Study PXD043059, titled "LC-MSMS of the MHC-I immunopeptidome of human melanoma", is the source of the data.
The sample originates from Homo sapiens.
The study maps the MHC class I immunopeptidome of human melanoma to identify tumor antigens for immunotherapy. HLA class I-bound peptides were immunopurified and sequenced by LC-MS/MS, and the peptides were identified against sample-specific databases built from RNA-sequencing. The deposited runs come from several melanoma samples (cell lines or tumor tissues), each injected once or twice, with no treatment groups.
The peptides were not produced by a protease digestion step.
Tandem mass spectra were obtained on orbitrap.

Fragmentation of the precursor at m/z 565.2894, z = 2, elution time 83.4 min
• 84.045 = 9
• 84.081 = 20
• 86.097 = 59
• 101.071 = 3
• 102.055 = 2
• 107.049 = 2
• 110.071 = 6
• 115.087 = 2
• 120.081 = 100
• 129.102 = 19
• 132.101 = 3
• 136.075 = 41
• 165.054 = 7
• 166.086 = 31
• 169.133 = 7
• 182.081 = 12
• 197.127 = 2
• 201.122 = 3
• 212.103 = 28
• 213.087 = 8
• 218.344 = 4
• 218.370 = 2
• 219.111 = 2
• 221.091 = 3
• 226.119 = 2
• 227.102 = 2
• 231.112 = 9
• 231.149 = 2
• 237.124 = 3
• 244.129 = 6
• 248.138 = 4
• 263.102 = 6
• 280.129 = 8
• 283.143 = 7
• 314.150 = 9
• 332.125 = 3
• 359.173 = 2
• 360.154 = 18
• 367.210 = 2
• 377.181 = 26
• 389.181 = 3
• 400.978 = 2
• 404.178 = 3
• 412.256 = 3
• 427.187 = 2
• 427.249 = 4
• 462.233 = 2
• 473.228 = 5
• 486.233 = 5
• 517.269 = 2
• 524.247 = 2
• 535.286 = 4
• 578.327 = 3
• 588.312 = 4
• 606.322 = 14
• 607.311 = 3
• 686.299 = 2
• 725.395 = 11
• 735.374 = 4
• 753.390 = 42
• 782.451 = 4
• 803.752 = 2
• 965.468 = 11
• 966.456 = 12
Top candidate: KYGSVAFPNF
ID confidence: 0.99
Modifications: none; Molecular formula: C55H76N12O14; Calculated monoisotopic mass: 1128.5604 Da; Precursor mass error: +3.4 ppm; Matched intensity: 60%; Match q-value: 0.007; Protein: Alkyldihydroxyacetonephosphate synthase, peroxisomal (AGPS, O00116); Organism: Homo sapiens; Order taken from the database: K1-V5
Assigned peaks:
m/z 84.081: imm K-17
m/z 120.081: imm F
m/z 136.075: imm Y
m/z 166.086: y1
m/z 212.103: PN internal
m/z 219.111: AF internal
m/z 221.091: YG internal
m/z 226.119: GSV-18 internal
m/z 244.129: GSV internal
m/z 263.102: y2-17
m/z 280.129: y2
m/z 359.173: y3-18
m/z 360.154: y3-17
m/z 377.181: y3
m/z 524.247: y4
m/z 535.286: b5
m/z 578.327: a6
m/z 588.312: b6-18
m/z 606.322: b6
m/z 725.395: a7
m/z 735.374: b7-18
m/z 753.390: b7